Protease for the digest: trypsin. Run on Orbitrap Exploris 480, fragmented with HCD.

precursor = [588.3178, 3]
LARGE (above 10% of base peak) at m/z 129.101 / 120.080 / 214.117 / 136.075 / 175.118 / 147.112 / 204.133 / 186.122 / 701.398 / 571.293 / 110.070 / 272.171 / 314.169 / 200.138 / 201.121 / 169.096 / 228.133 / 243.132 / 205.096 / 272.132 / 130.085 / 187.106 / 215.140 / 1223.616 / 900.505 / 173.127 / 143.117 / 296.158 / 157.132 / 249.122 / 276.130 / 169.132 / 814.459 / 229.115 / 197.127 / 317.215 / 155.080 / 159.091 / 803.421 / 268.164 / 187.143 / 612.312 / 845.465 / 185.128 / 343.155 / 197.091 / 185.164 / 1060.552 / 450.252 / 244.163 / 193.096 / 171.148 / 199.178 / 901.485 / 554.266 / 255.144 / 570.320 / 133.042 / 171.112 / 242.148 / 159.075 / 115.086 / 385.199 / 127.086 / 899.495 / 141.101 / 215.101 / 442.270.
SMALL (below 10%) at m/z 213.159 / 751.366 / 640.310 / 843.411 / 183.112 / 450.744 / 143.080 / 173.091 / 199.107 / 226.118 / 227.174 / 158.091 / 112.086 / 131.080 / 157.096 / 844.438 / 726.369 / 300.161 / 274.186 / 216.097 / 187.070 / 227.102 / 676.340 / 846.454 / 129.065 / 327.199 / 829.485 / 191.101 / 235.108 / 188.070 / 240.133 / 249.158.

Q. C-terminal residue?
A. The residue is lysine (K).

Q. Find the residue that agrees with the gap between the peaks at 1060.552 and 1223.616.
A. Between the peaks lies a gap of 163.064, matching tyrosine (Y), for which the residue mass is 163.063.

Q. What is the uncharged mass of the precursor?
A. That works out to 1761.932 Da: (m/z − 1.00728) × 3.

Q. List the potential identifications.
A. VNVNIYC[Carbamidomethyl]AKPGMVIGK
Probability: 0.99
Lower-ranked matches: none found

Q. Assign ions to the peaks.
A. y1-H2O at 129.101, y1-NH3 at 130.085, imm C(cam) at 133.042, imm Y at 136.075, y1 at 147.112, a2 at 186.122, y2-NH3 at 187.106, b2-NH3 at 197.091, y2 at 204.133, b2 at 214.117, b3-NH3 at 296.158, y3 at 317.215, internal VNI at 327.199, b10-H2O++ at 571.293, y11++ at 612.312, y7 at 701.398, y8 at 829.485, y10 at 1060.552, y11 at 1223.616

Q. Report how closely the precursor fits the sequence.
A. Referenced to the computed m/z of 588.3163, the error is +2.6 ppm.

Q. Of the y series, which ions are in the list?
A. y1, y2, y3, y7, y8, y10 and y11.

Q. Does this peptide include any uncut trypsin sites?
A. Missed cleavages: none.